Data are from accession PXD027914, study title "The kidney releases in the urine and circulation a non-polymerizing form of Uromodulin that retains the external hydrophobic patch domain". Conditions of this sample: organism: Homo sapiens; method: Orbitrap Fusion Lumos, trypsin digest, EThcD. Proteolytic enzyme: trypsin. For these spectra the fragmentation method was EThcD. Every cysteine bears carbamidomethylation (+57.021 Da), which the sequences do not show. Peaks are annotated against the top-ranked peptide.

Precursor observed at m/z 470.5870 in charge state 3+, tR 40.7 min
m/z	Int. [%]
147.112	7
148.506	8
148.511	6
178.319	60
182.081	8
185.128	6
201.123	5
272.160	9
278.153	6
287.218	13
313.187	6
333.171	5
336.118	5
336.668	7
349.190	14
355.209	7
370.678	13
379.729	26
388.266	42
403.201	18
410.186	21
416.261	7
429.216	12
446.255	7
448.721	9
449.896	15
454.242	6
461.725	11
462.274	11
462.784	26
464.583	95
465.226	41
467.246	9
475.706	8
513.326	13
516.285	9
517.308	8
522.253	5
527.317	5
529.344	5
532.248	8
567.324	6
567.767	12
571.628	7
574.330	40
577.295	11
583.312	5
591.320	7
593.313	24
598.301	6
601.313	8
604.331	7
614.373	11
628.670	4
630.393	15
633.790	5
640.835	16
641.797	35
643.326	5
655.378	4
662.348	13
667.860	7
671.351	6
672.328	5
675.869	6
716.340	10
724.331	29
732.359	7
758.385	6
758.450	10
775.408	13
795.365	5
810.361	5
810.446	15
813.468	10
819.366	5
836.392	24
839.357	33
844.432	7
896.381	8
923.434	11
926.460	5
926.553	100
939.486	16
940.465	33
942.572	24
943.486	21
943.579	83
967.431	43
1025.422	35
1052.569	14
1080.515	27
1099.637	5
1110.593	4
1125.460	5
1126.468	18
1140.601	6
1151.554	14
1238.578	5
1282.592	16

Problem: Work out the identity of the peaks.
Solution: y1 at 147.112; a2 at 201.123; a3 at 272.160; c4 at 454.242; precursor-H2O+++ at 464.583; c5 at 567.324; z10++ at 583.312; y10++ at 591.320; z5 at 601.313; c11++ at 640.835; z6 at 716.340; y6 at 732.359; b7-H2O at 775.408; c7 at 810.446; z7 at 844.432; c8 at 939.486; c9 at 1052.569; y9 at 1110.593

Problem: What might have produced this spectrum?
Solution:
- EVAHLKDELMPK | 0.99
Probable co-eluting peptide: LRTEGDM[+15.9949]MLAMK [z=3] - y2 at 278.153; y3 at 349.190; y4 at 462.274; y5 at 593.313; b6 at 672.328; b7 at 819.366